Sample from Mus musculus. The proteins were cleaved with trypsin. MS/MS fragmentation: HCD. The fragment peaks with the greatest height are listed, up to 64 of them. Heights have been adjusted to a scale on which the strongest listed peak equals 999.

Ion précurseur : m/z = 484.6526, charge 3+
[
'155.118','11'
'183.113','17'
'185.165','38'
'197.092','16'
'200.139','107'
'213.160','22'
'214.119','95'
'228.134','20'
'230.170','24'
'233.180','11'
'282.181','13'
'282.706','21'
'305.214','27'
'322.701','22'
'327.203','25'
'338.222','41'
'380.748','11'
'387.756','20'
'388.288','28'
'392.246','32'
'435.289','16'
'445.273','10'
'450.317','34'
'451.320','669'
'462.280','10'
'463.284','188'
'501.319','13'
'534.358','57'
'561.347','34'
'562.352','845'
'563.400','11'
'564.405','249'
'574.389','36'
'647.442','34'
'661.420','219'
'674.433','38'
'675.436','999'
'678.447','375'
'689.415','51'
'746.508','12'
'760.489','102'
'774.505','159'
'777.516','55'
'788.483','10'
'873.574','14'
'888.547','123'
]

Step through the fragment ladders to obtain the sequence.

The precursor at m/z 484.6526 with charge 3+ has a neutral mass of 1450.936 Da.

y ladder as read from the C-terminus, with water plus a proton (19.018) as the base:
y1 451.320: +432.302 = K(+304.21)
y2 564.405: +113.085 = L/I
y3 678.447: +114.042 = N
y4 777.516: +99.069 = V
Subtract the last y ion from the whole peptide (MH+): 674.43 = a gap, left open

From the N-terminus, the b series, with one proton (1.007) as its origin:
b1 392.246: +391.239 = S with the terminal +304.21
b2 463.284: +71.038 = A
b3 562.352: +99.068 = V
b4 675.436: +113.084 = L/I
b5 774.505: +99.069 = V
b6 888.547: +114.042 = N
Gap from the last b ion to MH+ - H2O: 545.39 = possibly K(+304.21) + L/I

The matching sequence is [TMTpro]-SAVLVNLK[TMTpro], which has a calculated mass of 1450.937 Da. Caveat: nothing in these steps tells L from I.

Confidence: 99%
Fragment ions:
int VL-CO	185.17
int NL-CO	200.14
int VL	213.16
int VN	214.12
int NL	228.13
y2++	282.71
intact tag	305.21
int LVN	327.20
y4-NH3++	380.75
b1+	392.25
a2+	435.29
b2-H2O+	445.27
y1+	451.32
b2+	463.28
a3+	534.36
b3+	562.35
y2+	564.41
a4+	647.44
y3-NH3+	661.42
b4+	675.44
y3+	678.45
a5+	746.51
y4-NH3+	760.49
b5+	774.51
y4+	777.52
y5-NH3+	873.57
b6+	888.55